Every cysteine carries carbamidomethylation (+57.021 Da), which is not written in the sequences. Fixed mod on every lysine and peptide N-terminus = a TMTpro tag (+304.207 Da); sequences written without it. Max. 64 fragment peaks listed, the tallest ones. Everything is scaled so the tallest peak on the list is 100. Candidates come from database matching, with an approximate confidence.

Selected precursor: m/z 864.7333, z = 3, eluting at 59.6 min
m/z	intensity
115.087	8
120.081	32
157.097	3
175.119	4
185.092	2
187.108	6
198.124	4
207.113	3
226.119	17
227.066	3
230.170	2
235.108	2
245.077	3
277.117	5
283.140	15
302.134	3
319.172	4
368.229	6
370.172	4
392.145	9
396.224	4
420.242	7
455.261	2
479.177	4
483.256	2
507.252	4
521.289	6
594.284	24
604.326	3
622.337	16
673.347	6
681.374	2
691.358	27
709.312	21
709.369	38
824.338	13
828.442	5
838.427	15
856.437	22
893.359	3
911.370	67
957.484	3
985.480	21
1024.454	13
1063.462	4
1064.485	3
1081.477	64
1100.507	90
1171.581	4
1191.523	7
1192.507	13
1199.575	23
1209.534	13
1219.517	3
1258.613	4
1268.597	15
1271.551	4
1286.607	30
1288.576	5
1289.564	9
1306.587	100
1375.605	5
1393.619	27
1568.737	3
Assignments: 120.081 [immonium F]; 157.097 [internal SP-28]; 175.119 [y1]; 185.092 [internal SP]; 187.108 [internal VS]; 198.124 [internal PQ-28]; 207.113 [internal SF-28]; 226.119 [internal PQ]; 227.066 [internal ED-18]; 235.108 [internal SF]; 245.077 [internal ED]; 277.117 [internal FE]; 283.140 [internal PQG]; 302.134 [internal DVS]; 319.172 [y3]; 370.172 [internal SPQG]; 392.145 [internal FED]; 396.224 [internal PQGI]; 420.242 [b1]; 479.177 [internal SFED]; 483.256 [internal PQGIS]; 507.252 [y5]; 521.289 [b2]; 594.284 [y6]; 604.326 [b3-18]; 622.337 [b3]; 681.374 [a4]; 691.358 [b4-18]; 709.312 [y7]; 709.369 [b4]; 824.338 [y8]; 828.442 [a5]; 838.427 [b5-18]; 856.437 [b5]; 893.359 [y9-18]; 911.370 [y9]; 957.484 [a6]; 985.480 [b6]; 1024.454 [y10]; 1063.462 [y11-18]; 1081.477 [y11]; 1100.507 [b7]; 1171.581 [a8]; 1191.523 [y12-18]; 1192.507 [y12-17]; 1199.575 [b8]; 1209.534 [y12]; 1258.613 [a9]; 1268.597 [b9-18]; 1286.607 [b9]; 1288.576 [y13-18]; 1289.564 [y13-17]; 1306.587 [y13]; 1375.605 [y14-18]; 1393.619 [y14]; 1568.737 [b12]
Leading candidate: DTTSFEDVSPQGISDDSSTGSR (99%)
PTMs: only the fixed ones; Molecular formula: C99[13C]7H167N27[15N]2O46; Share of listed intensity explained: 96%; Bonds covered: 19 of 21; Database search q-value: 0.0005; Species: Rattus norvegicus; Measured neutral mass: 2591.178 Da; Order taken from the database: S18-T19, G20-S21

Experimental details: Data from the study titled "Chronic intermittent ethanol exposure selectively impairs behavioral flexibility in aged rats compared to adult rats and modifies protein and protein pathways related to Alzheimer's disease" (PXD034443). The sample comes from Rattus norvegicus. Experimental condition: material: hippocampus; time: aged (70 weeks old at start); tmt mix: ethanol gavage and water gavage rats; fraction: 5. Proteolysis: trypsin. Instrument | Q Exactive HF.